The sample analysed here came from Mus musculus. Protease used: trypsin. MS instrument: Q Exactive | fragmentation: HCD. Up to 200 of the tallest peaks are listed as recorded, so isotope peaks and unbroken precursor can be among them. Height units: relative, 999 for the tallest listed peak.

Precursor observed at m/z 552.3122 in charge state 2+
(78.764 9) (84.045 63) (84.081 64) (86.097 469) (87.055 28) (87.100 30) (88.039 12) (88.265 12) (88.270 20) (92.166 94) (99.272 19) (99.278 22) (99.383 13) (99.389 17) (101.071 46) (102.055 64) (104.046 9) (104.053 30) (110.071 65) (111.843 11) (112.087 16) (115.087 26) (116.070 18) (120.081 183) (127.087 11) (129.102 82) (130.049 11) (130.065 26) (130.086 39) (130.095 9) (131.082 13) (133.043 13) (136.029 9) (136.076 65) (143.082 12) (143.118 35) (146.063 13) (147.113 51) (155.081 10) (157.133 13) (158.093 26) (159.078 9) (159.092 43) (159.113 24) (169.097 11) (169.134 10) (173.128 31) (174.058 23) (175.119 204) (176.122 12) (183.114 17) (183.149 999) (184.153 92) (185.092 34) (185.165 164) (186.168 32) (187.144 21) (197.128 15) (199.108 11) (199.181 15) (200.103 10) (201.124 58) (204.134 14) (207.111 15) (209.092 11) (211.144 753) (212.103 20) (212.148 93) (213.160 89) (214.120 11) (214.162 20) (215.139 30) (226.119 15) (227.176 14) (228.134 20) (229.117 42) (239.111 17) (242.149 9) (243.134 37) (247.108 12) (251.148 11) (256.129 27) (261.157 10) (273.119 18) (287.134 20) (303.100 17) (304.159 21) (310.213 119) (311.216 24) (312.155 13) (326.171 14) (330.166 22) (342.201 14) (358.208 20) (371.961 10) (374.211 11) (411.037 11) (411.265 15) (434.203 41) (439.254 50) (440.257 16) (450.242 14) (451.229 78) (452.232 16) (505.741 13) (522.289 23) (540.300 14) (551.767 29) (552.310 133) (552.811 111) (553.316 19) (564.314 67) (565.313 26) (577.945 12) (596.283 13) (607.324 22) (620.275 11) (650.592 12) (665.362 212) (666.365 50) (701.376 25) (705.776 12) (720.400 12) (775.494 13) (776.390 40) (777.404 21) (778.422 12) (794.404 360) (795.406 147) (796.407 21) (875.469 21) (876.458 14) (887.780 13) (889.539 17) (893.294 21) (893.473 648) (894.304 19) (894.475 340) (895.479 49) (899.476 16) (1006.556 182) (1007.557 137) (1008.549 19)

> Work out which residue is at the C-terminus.
R, arginine.

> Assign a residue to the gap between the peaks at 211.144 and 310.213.
The gap comes to 99.069. The residue that fits is valine (V), residue mass 99.068.

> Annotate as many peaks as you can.
175.119 y1 +R; 304.159 y2 +E; 451.229 y3 +F; 564.314 y4 +I; 665.362 y5 +T; 794.404 y6 +E; 893.473 y7 +V; 1006.556 y8 +L; 211.144 b2 +PL; 310.213 b3 +V; 439.254 b4 +E; 540.300 b5 +T; 158.093 y1-NH3; 287.134 y2-NH3; 434.203 y3-NH3; 776.390 y6-H2O; 875.469 y7-H2O; 522.289 b5-H2O; 183.149 a2; 552.310 precursor 2+; 185.165 internal LV-CO; 187.144 internal TI-CO; 197.128 internal TI-H2O; 201.124 internal VE-CO; 213.160 internal LV; 215.139 internal TI; 229.117 internal VE; 261.157 internal IF; 312.155 internal VET-H2O; 330.166 internal VET; 342.201 internal LVE; 84.045 Imm-E-H2O; 86.097 Imm-L/I; 102.055 Imm-E; 112.087 Imm-R-NH3; 120.081 Imm-F; 87.100 Imm-L/I isotope; 176.122 y1 isotope; 184.153 a2 isotope; 186.168 internal LV-CO isotope; 212.148 b2 isotope; 214.162 internal LV isotope; 311.216 b3 isotope; 440.257 b4 isotope; 452.232 y3 isotope; 552.811 precursor 2+ isotope; 553.316 precursor 2+ 2nd isotope; 565.313 y4 isotope; 666.365 y5 isotope; 795.406 y6 isotope; 796.407 y6 2nd isotope; 894.475 y7 isotope; 895.479 y7 2nd isotope; 1007.557 y8 isotope

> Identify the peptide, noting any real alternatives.
PLVETIFER
Probability: 99%